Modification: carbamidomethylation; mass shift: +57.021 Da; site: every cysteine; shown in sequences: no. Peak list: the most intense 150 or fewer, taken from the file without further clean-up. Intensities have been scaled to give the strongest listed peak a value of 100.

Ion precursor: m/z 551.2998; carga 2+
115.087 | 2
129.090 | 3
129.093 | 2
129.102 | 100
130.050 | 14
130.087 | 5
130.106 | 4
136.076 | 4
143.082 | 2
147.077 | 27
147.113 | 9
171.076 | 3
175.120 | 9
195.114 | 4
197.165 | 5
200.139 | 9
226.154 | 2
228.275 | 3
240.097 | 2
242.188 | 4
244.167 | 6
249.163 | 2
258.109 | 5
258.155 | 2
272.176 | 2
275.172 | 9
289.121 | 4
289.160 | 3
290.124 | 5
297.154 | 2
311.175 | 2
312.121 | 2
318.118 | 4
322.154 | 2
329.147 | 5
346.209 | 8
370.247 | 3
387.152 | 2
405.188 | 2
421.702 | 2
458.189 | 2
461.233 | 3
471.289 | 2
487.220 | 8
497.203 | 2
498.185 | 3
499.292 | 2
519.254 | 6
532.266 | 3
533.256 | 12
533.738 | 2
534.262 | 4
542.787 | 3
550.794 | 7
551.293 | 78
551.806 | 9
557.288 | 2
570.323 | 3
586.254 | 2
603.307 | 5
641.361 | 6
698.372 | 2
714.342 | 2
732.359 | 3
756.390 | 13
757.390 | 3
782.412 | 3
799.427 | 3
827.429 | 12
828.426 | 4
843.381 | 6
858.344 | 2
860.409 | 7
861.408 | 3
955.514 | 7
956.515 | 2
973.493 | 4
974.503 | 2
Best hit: KIQEAAN(+0.98)AKQ
Estimated confidence: 0.99
Also possible: nothing close
PTMs: deamidation on N7
Error: +2.2 ppm
Share of listed intensity explained: 34%
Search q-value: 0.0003
Neutral mass: 1100.585 Da
Order not shown by the fragments: none
Interpreted peaks:
ion	m/z
y1-NH3+	130.050
y1+	147.077
b2+	242.188
int(AAN(+0.98))	258.109
y2+	275.172
int(QEA)	329.147
y3+	346.209
b3+	370.247
int(EAAN(+0.98))	387.152
y8-H2O++	421.702
y4+	461.233
a4+	471.289
b4+	499.292
y5+	532.266
parent-NH3++	542.787
b5+	570.323
y6+	603.307
b6+	641.361
y7-H2O+	714.342
y7+	732.359
b7+	756.390
b7+ 13C	757.390
a8+	799.427
b8+	827.429
b8+ 13C	828.426
y8-NH3+	843.381
y8+	860.409
y8+ 13C	861.408
b9+	955.514
b9+ 13C	956.515
y9+	973.493
y9+ 13C	974.503

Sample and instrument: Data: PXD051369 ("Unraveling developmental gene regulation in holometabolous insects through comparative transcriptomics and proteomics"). The sample comes from Bombyx mori. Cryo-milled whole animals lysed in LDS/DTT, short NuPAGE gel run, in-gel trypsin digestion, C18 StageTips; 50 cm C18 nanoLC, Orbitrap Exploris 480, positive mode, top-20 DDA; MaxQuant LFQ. The digesting enzyme was trypsin. Mass spectrometer Orbitrap Exploris 480, fragmentation HCD.